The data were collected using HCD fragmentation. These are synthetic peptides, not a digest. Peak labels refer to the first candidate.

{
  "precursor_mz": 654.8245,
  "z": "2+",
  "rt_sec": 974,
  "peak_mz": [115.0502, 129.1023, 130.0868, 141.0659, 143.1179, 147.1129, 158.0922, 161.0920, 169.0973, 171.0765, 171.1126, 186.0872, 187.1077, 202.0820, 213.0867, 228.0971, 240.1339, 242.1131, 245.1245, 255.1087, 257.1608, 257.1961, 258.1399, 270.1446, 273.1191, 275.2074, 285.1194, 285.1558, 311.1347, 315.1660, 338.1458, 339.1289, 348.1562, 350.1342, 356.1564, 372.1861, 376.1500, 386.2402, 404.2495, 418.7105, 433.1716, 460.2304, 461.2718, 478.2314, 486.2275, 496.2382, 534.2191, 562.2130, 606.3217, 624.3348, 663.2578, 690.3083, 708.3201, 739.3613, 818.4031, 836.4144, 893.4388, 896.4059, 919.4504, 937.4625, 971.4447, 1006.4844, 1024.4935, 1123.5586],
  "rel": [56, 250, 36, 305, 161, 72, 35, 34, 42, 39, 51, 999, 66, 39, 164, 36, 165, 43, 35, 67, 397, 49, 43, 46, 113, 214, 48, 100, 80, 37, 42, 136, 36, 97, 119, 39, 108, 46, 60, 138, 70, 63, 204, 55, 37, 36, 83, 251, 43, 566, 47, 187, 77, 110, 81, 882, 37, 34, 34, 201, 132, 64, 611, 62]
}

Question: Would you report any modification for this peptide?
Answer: No, none to report.

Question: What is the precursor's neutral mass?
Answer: 1307.634 Da, i.e. (m/z − 1.00728) × 2.

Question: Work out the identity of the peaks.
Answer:
147.1129  y1 +K
275.2074  y2 +K
404.2495  y3 +E
461.2718  y4 +G
624.3348  y5 +Y
739.3613  y6 +D
836.4144  y7 +P
418.7105  y7^2+
937.4625  y8 +T
1024.4935  y9 +S
1123.5586  y10 +V
115.0502  b2 +GG
186.0872  b3 +A
285.1558  b4 +V
372.1861  b5 +S
129.1023  y1-18
130.0868  y1-17
257.1961  y2-18
386.2402  y3-18
606.3217  y5-18
818.4031  y7-18
919.4504  y8-18
460.2304  y8-18^2+
1006.4844  y9-18
158.0922  a3
257.1608  a4
143.1179  int. AV-28
169.0973  int. VS-18
171.1126  int. AV
187.1077  int. VS
213.0867  int. PD
315.1660  int. GEK
350.1342  int. YGE
376.1500  int. PDY
433.1716  int. PDYG
478.2314  int. YGEK
562.2130  int. PDYGE
690.3083  int. PDYGEK

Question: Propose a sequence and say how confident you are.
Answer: GGAVSTPDYGEKK [99%]

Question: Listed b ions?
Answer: b2, b3, b4 and b5.